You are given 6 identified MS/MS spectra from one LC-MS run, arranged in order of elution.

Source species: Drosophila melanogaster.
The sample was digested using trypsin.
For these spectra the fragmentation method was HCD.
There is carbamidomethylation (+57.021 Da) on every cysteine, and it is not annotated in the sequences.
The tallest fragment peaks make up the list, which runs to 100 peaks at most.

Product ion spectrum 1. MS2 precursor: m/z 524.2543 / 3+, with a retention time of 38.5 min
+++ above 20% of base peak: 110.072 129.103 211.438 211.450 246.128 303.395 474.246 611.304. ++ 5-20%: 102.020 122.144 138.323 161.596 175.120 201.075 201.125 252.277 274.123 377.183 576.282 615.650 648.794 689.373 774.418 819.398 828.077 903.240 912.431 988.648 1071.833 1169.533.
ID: KCIEQATEHANNR
Confidence in the match: high
Precursor mass error: +5.9 ppm; Explained intensity: 19%; Bond coverage: 5 of 12
Interpreted peaks: 611.304 y5, 474.246 y4, 110.072 immonium H, 1169.533 y10, 912.431 y8, 175.120 y1

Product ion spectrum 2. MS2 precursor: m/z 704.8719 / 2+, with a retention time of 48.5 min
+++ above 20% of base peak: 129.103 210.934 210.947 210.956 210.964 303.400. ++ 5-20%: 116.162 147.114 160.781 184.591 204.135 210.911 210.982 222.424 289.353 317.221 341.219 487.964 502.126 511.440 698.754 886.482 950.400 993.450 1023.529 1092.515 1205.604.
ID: ASVQHNQGGNVLGK
Confidence in the match: high
Precursor mass error: +5.2 ppm; Explained intensity: 23%; Bond coverage: 6 of 13
Interpreted peaks: 129.103 y1-18, 204.135 y2, 147.114 y1, 993.450 b10, 1205.604 b12, 886.482 y9, 1023.529 y10, 1092.515 b11, 317.221 y3

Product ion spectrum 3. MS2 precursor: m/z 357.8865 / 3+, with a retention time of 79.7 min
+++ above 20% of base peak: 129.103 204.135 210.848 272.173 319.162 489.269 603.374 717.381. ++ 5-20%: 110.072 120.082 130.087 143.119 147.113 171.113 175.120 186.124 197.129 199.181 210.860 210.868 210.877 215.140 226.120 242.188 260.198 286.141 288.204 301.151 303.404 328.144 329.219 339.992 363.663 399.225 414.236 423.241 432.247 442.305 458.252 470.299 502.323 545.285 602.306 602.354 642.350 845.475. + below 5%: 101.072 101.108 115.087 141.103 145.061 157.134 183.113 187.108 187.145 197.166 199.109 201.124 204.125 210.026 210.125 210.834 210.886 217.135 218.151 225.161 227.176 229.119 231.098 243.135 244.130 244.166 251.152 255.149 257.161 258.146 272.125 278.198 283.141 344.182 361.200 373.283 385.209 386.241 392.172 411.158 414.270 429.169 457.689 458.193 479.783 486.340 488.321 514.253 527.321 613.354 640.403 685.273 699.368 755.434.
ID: ILKDLGLDGK
Confidence in the match: very high
Precursor mass error: +3.8 ppm; Explained intensity: 48%; Bond coverage: 9 of 9
Interpreted peaks: 129.103 y1-18, 717.381 y7, 204.135 y2, 319.162 y3, 489.269 y5, 147.113 y1, 199.181 a2, 602.354 y6, 130.087 y1-17, 186.124 y2-18, 423.241 y8^2, 845.475 y8, 286.141 int(DLG), 432.247 y4, 414.236 y4-18, 442.305 a4, 301.151 y3-18, 470.299 b4, 399.225 int(DLGL), 479.783 y9^2, 187.108 y2-17, 699.368 y7-18, 227.176 b2, 640.403 b6, 101.108 immonium K

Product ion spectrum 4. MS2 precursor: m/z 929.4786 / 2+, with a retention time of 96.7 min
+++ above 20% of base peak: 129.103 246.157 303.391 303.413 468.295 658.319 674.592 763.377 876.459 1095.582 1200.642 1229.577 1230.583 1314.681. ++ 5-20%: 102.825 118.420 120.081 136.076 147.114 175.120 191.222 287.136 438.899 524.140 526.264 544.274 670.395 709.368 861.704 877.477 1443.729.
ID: GAGTKENPNLIPSAFDAR
Confidence in the match: high
Precursor mass error: +2.5 ppm; Explained intensity: 56%; Bond coverage: 8 of 17
Interpreted peaks: 763.377 y7, 1200.642 y11, 246.157 y2, 1095.582 b11, 658.319 b7, 876.459 y8, 1314.681 y12, 175.120 y1, 544.274 b6, 526.264 b6-18, 1443.729 y13, 287.136 b4, 120.081 immonium F

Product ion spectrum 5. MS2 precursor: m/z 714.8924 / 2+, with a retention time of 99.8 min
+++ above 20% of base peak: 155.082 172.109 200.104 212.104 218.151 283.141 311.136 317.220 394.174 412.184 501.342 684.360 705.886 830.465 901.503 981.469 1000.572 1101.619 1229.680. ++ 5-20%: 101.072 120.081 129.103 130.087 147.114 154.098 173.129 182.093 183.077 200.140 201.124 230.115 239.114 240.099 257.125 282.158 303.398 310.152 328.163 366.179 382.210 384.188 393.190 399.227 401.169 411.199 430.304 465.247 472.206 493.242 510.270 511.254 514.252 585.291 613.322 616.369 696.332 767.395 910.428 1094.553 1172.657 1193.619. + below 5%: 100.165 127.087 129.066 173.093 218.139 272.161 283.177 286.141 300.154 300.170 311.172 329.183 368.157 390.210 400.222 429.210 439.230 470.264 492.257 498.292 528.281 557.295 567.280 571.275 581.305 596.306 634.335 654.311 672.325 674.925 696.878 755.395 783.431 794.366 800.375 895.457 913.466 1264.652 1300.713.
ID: QAGATVADVDALVAK
Confidence in the match: very high
Precursor mass error: +5.8 ppm; Explained intensity: 70%; Bond coverage: 13 of 14
Interpreted peaks: 901.503 y9, 1000.572 y10, 172.109 a2, 1101.619 y11, 200.104 b2, 218.151 y2, 412.184 b5-17, 830.465 y8, 1229.680 y13, 155.082 int(AT-18), 501.342 y5, 317.220 y3, 311.136 b4-17, 705.886 precursor-18^2, 981.469 b11-18, 212.104 int(GAT-18), 1094.553 b12-18, 147.114 y1, 310.152 b4-18, 182.093 b2-18, 257.125 b3, 129.103 y1-18, 616.369 y6, 240.099 b3-17, 101.072 a1, 910.428 b10-18, 183.077 b2-17, 430.304 y4, 328.163 b4, 401.169 int(ADVD), 230.115 int(GAT), 411.199 b5-18, 510.270 b6-18, 696.332 b8-18, 399.227 int(VDAL), 130.087 y1-17, 239.114 b3-18, 1193.619 b13-18, 1172.657 y12, 200.140 y2-18, 201.124 y2-17, 511.254 b6-17, 429.210 b5, 1300.713 y14, 286.141 int(VAD), 129.066 int(AG), 1264.652 b14-18, 173.093 int(AT), 528.281 b6, 272.161 int(ATV), 300.154 int(DAL), 300.170 a4, 329.183 int(GATV), 581.305 b7-18

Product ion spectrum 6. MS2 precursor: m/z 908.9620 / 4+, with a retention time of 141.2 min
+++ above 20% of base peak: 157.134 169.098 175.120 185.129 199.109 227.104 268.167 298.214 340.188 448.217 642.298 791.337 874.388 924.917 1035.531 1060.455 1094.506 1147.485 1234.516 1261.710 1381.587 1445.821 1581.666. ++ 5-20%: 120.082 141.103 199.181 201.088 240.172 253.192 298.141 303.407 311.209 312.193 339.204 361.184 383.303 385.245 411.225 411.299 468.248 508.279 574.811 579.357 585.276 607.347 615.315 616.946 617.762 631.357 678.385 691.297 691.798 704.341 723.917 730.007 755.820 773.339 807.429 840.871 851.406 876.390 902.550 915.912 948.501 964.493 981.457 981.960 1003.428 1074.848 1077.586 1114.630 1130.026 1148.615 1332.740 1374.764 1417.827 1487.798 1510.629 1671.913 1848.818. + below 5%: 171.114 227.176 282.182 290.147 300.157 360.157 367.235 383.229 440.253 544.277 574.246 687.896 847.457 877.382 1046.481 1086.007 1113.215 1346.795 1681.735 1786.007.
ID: LALLSTFRPDFLAPELPAVAEFSSGETMGHSADR
Confidence in the match: very high
Precursor mass error: +5.7 ppm; Explained intensity: 85%; Bond coverage: 27 of 33
Interpreted peaks: 227.104 int(PE), 924.917 y18^2, 298.214 b3, 185.129 b2, 1445.821 b13, 340.188 int(PEL), 1234.516 y12, 169.098 int(AP), 1381.587 y13, 1094.506 y21^2, 268.167 int(PAV), 642.298 y6, 1261.710 b11, 1147.485 y11, 157.134 a2, 1060.455 y10, 199.109 int(PE-28), 448.217 y4, 1581.666 y15, 175.120 y1, 791.337 y15^2, 874.388 y8, 468.248 int(PAVAE), 773.339 y7, 1510.629 y14, 981.960 y19^2 13C, 339.204 int(PAVA), 298.141 int(APE), 1417.827 a13, 120.082 immonium F, 902.550 b8, 141.103 int(AP-28), 607.347 int(PELPAV), 1114.630 b10, 840.871 y16^2, 981.457 y19^2, 585.276 y5, 508.279 int(PELPA), 876.390 y17^2, 631.357 b11^2, 383.303 a4, 616.946 y18^3, 361.184 y3, 915.912 y18-18^2, 691.798 y13^2 13C, 691.297 y13^2, 1848.818 y18, 199.181 int(LL-28), 755.820 y14^2, 615.315 int(PAVAEF), 411.299 b4, 617.762 y12^2, 411.225 int(LAPE), 1003.428 y9, 1074.848 y30^3, 730.007 y21^3, 1671.913 b15, 1130.026 y22^2, 385.245 int(ALLS), 201.088 int(AE), 171.114 int(AV), 282.182 int(LAP), 290.147 y2, 360.157 int(PDF), 227.176 int(LL), 300.157 int(VAE), 544.277 int(PDFLA), 687.896 b12^2, 574.246 y11^2